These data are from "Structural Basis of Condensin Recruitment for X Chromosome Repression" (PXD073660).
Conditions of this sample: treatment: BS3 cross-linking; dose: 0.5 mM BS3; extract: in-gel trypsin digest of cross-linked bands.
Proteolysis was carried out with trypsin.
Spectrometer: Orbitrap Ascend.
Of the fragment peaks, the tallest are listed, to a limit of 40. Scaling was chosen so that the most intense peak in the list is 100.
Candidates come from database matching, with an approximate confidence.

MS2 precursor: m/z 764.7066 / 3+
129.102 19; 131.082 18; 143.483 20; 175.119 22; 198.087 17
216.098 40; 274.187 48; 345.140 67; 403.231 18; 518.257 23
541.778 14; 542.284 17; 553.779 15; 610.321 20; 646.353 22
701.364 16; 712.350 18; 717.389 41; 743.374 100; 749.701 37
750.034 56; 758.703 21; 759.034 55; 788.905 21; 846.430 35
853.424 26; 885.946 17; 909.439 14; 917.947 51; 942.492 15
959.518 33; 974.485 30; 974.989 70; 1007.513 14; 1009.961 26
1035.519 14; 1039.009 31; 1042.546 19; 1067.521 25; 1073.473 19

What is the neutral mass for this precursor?
With 1.00728 as the proton mass, (m/z − 1.00728) × 3 = 2291.098 Da.

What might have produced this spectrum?
1. (cam)-TGELEENKDIM(ox)LEAKDEVR 0.90

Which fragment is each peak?
ion	m/z
a1	131.082
y1	175.119
b2-18	198.087
b2	216.098
y2	274.187
b3	345.140
y3	403.231
y4	518.257
y9(2+)	553.779
y10(2+)	610.321
y5	646.353
y6	717.389
prec-64(3+)	743.374
prec-18(3+)	758.703
prec-17(3+)	759.034
y13(2+)	788.905
y7	846.430
y14(2+)	853.424
y15-64(2+)	885.946
y15-17(2+)	909.439
y15(2+)	917.947
y8-17	942.492
y8	959.518
y16(2+)	974.485
b17(2+)	1009.961
y18-64(2+)	1035.519
y17(2+)	1039.009
y9-64	1042.546
y18(2+)	1067.521
b9	1073.473

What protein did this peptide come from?
Chromosome condensation protein dpy-27 (dpy-27, P48996), residues 354 to 372.

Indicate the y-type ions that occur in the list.
y1, y2, y3, y4, y5, y6, y7, y8, y9, y10, y13, y14, y15, y16, y17 and y18.

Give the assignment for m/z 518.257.
The signal at m/z 518.257 corresponds to y4, namely the last 4 residues (DEVR), charge 1+.